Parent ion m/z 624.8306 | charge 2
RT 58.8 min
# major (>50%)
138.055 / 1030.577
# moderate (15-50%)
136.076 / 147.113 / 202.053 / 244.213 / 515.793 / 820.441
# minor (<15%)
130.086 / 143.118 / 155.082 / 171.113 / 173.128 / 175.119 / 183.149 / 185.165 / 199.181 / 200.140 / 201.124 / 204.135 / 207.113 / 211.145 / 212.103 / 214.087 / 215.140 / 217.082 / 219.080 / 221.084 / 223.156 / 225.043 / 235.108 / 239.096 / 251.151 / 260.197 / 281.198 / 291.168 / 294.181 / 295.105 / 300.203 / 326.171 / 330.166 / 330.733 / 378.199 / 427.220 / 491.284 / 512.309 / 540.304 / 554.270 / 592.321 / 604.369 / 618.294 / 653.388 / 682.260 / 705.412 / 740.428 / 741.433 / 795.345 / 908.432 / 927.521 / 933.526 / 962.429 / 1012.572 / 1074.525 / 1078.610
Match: AM(+15.99)PLDTLISSGK
Chance of being right: 99%
Mods: oxidation on M2
Elemental formula: C53H93N13O19S
Calculated monoisotopic mass: 1247.6431 Da
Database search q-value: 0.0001
Protein: Alkyl sulfatase, putative (EHI_086530, C4M8Z0)
Species: Entamoeba histolytica
Assignments: 130.09 -> y1-NH3, 147.11 -> y1, 155.08 -> b2-CH4SO, 204.14 -> y2, 219.08 -> b2, 291.17 -> y3, 326.17 -> int. PLD, 330.17 -> int. LDT, 378.20 -> y4, 427.22 -> int. PLDT, 491.28 -> y5, 515.79 -> y10++, 540.30 -> int. PLDTL, 604.37 -> y6, 653.39 -> int. PLDTLI, 705.41 -> y7, 820.44 -> y8, 933.53 -> y9, 1012.57 -> y10-H2O, 1030.58 -> y10

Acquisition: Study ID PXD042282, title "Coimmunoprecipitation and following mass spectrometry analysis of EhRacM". The sample is from Entamoeba histolytica HM-1:IMSS. Conditions of this sample: strain: HM-1:IMSS; material: trophozoites; genotype: HA-EhRacM overexpression; treatment: DSP crosslinking; medium: BIS medium; extract: anti-HA co-immunoprecipitation eluate. Protease used: trypsin. For these measurements the instrument was Orbitrap Fusion Lumos.